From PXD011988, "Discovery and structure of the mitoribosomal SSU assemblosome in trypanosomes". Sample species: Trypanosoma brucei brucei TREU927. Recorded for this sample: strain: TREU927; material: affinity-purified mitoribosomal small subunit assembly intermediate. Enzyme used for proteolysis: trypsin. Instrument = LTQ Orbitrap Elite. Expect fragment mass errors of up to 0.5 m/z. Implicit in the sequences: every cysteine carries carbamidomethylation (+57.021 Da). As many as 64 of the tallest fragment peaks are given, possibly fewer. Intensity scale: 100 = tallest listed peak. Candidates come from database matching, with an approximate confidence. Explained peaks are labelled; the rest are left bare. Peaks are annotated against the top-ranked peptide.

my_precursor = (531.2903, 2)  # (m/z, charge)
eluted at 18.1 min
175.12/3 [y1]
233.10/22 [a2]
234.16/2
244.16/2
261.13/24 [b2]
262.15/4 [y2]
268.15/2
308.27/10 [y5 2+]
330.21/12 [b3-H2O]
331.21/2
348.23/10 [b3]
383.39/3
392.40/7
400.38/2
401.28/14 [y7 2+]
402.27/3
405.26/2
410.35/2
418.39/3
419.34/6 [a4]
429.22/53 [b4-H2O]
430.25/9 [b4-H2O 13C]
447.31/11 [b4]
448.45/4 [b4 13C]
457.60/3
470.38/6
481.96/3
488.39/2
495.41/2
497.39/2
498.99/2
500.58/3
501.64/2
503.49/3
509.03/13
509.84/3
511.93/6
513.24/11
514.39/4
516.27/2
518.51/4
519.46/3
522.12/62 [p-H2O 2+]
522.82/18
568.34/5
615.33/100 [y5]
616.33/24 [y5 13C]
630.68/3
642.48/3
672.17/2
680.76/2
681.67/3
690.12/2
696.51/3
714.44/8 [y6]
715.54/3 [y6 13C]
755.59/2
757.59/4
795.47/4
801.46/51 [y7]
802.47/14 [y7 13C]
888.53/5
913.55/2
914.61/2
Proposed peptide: FLSVPQQSR 0.99
PTMs: none
Chemical formula: C47H76N14O14
Monoisotopic mass: 1060.5665 Da
Precursor mass error: -0.5 ppm
Intensity explained: 73%
Bonds covered: 5 of 8
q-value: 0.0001
Order taken from the database: F1-L2, P5-Q7